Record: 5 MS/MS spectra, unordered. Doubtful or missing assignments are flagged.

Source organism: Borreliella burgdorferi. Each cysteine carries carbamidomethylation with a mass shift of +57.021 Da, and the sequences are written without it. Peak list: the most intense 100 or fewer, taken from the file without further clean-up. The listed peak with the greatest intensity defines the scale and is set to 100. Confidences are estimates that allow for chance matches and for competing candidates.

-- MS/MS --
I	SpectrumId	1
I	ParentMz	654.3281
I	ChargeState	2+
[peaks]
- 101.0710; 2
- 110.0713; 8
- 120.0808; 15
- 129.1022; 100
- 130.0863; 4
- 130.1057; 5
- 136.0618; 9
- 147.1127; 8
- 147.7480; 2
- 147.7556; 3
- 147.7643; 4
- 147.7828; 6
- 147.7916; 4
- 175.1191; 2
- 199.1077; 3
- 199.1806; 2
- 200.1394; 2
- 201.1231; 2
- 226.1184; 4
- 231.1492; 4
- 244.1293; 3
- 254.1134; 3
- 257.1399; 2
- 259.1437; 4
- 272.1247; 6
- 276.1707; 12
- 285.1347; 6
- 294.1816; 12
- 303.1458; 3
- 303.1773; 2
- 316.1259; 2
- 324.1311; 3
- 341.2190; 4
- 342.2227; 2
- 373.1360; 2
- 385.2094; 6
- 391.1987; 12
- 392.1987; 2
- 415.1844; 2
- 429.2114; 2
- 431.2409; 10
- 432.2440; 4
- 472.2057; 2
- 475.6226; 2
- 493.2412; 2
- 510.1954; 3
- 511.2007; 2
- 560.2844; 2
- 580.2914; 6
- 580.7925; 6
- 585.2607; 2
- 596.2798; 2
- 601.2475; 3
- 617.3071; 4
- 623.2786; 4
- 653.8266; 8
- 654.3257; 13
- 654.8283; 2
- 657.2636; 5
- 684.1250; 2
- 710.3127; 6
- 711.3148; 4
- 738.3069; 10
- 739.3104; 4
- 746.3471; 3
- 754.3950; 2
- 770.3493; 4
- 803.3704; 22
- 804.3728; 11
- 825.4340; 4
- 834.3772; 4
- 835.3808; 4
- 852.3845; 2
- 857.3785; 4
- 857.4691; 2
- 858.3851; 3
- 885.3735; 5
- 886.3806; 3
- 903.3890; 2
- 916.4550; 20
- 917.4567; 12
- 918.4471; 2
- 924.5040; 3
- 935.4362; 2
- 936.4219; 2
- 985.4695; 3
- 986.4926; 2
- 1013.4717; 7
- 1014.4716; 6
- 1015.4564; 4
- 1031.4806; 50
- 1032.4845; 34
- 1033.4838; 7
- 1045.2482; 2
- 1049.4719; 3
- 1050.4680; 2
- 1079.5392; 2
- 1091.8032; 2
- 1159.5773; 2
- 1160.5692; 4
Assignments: none
Best match: unassigned
Measured neutral mass: 1306.642 Da

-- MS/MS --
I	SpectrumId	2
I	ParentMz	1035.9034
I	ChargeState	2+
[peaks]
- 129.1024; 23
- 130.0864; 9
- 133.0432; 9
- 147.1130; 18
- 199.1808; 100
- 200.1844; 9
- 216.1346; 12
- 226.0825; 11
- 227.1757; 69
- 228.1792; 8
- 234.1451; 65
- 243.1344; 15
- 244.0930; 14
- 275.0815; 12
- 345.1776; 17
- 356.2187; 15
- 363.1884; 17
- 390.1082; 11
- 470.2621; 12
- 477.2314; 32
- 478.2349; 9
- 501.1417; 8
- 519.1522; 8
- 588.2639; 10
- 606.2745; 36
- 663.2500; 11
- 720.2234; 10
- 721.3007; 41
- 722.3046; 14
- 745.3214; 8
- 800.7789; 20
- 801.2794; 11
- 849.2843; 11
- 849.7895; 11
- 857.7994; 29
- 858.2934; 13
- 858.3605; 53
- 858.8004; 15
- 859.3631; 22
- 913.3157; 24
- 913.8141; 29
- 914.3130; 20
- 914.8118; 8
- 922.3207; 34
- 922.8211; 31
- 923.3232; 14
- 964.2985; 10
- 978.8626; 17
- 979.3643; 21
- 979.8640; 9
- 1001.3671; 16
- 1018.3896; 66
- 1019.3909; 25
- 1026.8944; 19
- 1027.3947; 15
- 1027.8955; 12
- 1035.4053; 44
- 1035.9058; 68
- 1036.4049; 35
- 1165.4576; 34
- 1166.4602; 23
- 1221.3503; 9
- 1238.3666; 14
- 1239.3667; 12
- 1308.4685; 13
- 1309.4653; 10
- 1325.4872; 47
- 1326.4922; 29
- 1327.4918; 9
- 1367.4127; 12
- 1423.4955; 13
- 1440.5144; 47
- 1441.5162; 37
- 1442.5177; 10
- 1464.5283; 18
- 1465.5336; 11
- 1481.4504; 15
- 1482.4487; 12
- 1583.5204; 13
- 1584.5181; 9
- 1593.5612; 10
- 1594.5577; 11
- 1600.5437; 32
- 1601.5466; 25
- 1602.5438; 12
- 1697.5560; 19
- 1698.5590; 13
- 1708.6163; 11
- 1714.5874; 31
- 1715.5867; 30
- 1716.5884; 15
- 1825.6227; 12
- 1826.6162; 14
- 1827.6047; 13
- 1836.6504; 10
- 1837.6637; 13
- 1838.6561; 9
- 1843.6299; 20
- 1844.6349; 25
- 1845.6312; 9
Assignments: y1 147.1130, y2 234.1451, y3 363.1884, y4 477.2314, y5 606.2745, y6 721.3007, y7 858.3605, y8 1018.3896, y9 1165.4576, y10 1325.4872, y10^2+ 663.2500, y11 1440.5144, y12 1600.5437, y12^2+ 800.7789, y13 1714.5874, y13^2+ 857.7994, y14 1843.6299, y14^2+ 922.3207, y15^2+ 978.8626, b2 227.1757, b3 356.2187, b4 470.2621, b6 745.3214, b11 1464.5283, b14 1836.6504, y1-H2O 129.1024, y1-NH3 130.0864, y2-H2O 216.1346, y3-H2O 345.1776, y5-H2O 588.2639, y8-NH3 1001.3671, y10-NH3 1308.4685, y11-NH3 1423.4955, y12-NH3 1583.5204, y13-NH3 1697.5560, y13-NH3^2+ 849.2843, y14-H2O 1825.6227, y14-H2O^2+ 913.3157, a2 199.1808, precursor-NH3^2+ 1026.8944, precursor^2+ 1035.4053, EN-H2O internal 226.0825, LE internal 243.1344, EN internal 244.0930, NC internal 275.0815, NCD internal 390.1082, ENCD internal 519.1522, imm. C(cam) 133.0432, a2 isotope 200.1844, b2 isotope 228.1792, y4 isotope 478.2349, y6 isotope 722.3046, y12^2+ isotope 801.2794, y13-NH3^2+ isotope 849.7895, y13^2+ isotope 858.2934, y13^2+ 2nd isotope 858.8004, y7 isotope 859.3631, y14-H2O^2+ isotope 913.8141, y14-H2O^2+ 2nd isotope 914.3130, y14-H2O^2+ 3rd isotope 914.8118, y14^2+ isotope 922.8211, y14^2+ 2nd isotope 923.3232, y15^2+ isotope 979.3643, y15^2+ 2nd isotope 979.8640, y8 isotope 1019.3909, precursor-NH3^2+ isotope 1027.3947, precursor-NH3^2+ 2nd isotope 1027.8955, precursor^2+ isotope 1035.9058, precursor^2+ 2nd isotope 1036.4049, y9 isotope 1166.4602, y10-NH3 isotope 1309.4653, y10 isotope 1326.4922, y10 2nd isotope 1327.4918, y11 isotope 1441.5162, y11 2nd isotope 1442.5177, b11 isotope 1465.5336, y12-NH3 isotope 1584.5181, y12 isotope 1601.5466, y12 2nd isotope 1602.5438, y13-NH3 isotope 1698.5590, y13 isotope 1715.5867, y13 2nd isotope 1716.5884, y14-H2O isotope 1826.6162, y14-H2O 2nd isotope 1827.6047, b14 isotope 1837.6637, b14 2nd isotope 1838.6561, y14 isotope 1844.6349, y14 2nd isotope 1845.6312
Best match: LLENCDCFCHDENESK as its M+1 isotope
Probability: 0.99
Measured neutral mass: 2069.792 Da (M+1 peak)

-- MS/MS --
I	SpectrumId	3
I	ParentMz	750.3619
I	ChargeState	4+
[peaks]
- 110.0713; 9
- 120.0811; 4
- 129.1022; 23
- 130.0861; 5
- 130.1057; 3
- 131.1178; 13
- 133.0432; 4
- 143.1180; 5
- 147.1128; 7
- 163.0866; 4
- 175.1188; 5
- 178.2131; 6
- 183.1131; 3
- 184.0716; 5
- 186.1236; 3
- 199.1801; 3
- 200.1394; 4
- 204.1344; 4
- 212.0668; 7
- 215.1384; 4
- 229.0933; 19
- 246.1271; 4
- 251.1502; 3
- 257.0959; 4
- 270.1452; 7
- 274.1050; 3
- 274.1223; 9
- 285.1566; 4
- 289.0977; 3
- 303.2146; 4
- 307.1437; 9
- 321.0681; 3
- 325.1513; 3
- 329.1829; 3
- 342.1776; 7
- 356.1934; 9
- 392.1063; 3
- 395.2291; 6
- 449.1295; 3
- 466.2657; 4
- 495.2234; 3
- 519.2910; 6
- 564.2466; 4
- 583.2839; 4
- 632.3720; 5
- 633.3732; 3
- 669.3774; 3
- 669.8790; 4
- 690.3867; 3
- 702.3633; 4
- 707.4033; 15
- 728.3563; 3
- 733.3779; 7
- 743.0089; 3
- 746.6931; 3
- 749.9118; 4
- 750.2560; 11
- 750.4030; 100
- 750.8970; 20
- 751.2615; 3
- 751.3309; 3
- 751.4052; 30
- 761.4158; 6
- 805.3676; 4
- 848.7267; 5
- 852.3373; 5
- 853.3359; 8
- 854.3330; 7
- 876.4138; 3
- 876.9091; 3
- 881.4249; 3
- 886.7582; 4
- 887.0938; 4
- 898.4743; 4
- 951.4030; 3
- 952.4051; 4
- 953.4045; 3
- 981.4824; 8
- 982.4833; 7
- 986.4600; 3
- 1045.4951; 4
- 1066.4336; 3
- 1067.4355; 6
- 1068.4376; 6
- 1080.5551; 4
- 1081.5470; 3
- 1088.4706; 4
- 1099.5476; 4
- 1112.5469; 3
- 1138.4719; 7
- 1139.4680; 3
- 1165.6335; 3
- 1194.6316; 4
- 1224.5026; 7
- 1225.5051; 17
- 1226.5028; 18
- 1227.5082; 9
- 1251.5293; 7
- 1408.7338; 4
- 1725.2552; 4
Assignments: none
Best match: not identified
Measured neutral mass: 2997.418 Da

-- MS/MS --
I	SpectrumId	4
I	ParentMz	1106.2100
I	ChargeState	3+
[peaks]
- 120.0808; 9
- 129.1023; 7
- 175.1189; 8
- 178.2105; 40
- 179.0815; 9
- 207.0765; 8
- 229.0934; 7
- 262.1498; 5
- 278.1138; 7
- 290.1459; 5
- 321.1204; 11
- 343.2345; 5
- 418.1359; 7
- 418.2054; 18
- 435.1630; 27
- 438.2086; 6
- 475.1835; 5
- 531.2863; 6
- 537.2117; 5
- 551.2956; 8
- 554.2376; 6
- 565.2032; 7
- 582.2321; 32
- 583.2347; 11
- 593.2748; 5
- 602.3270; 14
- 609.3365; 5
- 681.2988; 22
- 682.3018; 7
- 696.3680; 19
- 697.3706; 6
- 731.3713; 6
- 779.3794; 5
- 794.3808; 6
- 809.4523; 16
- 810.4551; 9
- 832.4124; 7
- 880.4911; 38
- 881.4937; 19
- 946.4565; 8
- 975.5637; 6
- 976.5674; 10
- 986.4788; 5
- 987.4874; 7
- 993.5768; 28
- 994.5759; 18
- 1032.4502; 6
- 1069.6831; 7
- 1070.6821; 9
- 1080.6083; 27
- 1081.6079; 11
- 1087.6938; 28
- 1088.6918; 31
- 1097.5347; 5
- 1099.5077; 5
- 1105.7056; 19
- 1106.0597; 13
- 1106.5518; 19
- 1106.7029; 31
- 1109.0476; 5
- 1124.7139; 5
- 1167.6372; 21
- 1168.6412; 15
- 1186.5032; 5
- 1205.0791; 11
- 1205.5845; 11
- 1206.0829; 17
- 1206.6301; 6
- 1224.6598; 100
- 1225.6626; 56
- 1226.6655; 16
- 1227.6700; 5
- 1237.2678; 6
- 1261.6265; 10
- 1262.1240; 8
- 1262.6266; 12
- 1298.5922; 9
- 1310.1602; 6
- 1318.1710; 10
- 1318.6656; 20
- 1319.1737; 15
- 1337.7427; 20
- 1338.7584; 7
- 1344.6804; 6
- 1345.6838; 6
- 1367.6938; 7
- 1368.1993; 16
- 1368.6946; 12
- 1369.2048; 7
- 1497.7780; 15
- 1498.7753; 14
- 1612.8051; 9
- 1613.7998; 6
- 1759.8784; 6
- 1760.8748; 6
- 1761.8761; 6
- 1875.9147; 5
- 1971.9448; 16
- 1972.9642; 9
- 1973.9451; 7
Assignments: none
Best match: none found
Measured neutral mass: 3315.608 Da

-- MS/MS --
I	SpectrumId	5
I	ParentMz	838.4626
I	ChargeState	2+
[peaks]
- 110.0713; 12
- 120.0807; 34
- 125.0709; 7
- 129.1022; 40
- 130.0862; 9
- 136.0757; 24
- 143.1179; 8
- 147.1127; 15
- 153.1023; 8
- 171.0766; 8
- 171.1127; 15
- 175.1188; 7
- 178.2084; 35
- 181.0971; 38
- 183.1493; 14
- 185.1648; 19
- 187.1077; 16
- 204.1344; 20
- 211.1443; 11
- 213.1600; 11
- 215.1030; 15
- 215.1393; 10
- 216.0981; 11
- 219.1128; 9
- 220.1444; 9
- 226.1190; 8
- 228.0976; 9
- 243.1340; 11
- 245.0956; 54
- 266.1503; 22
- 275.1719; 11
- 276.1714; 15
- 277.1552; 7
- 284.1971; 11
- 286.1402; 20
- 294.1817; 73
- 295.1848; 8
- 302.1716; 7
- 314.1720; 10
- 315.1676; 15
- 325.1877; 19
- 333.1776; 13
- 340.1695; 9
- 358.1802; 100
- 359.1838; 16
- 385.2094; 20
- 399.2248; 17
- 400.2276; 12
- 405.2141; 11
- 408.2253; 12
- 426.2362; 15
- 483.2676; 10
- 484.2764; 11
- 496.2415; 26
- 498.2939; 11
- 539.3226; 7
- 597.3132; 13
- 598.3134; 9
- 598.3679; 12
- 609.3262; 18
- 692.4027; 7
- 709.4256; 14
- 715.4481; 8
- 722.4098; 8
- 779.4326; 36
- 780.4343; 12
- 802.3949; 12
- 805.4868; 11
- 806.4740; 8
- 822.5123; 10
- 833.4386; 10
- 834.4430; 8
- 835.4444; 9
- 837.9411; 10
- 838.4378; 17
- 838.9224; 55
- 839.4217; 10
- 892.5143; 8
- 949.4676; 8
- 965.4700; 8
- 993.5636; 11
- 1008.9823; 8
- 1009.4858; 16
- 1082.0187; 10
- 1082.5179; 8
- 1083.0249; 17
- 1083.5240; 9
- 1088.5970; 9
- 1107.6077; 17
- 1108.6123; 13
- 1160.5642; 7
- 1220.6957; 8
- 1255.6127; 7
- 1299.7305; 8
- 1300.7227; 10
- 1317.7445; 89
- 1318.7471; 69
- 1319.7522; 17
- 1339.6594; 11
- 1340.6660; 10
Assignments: y1 147.1127, y2 204.1344, y3 333.1776, y4 496.2415, y5 609.3262, y6 722.4098, y7 779.4326, y8 892.5143, y9 993.5636, y10 1107.6077, y11 1220.6957, y12 1317.7445, b2 245.0956, b3 358.1802, y1-H2O 129.1022, y1-NH3 130.0862, y2-NH3 187.1077, y3-H2O 315.1676, y12-H2O 1299.7305, y12-NH3 1300.7227, b2-CH4SO 181.0971, b3-CH4SO 294.1817, b3-H2O 340.1695, IGL internal 284.1971, PLN internal 325.1877, PLNT internal 426.2362, PLNTI internal 539.3226, imm. Y 136.0757, b3-CH4SO isotope 295.1848, b3 isotope 359.1838, y7 isotope 780.4343, y10 isotope 1108.6123, y12 isotope 1318.7471, y12 2nd isotope 1319.7522
Best match: M(ox)PIPLNTIGLLYEGK as its M+1 isotope
Probability: 0.99
Measured neutral mass: 1674.911 Da (M+1 peak)